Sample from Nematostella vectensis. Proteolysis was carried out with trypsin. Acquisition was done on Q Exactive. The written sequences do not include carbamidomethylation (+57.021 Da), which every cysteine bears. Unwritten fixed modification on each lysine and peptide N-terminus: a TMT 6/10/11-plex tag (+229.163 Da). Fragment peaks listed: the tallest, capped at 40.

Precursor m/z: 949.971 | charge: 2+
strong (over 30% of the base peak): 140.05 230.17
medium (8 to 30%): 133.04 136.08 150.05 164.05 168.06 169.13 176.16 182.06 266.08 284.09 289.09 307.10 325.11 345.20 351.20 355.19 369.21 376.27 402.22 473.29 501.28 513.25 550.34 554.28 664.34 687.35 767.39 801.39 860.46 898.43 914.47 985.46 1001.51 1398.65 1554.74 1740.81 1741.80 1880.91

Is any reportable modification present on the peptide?
The answer is no.

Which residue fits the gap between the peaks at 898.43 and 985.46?
Peak-to-peak difference 87.03; matches serine (S), residue mass 87.03.

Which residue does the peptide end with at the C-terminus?
K, that is, lysine.

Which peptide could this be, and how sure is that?
1) DGVGENLSMGCSSK, 99%

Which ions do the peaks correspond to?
{"y1": 376.27, "y3": 550.34, "y5": 767.39, "y6": 898.43, "y7": 985.46, "y11": 1398.65, "y13": 1554.74, "b1": 345.20, "b2": 402.22, "b3": 501.28, "b5": 687.35, "b6": 801.39, "b7": 914.47, "b8": 1001.51, "a3": 473.29, "immonium C(cam)": 133.04, "intact tag": 230.17}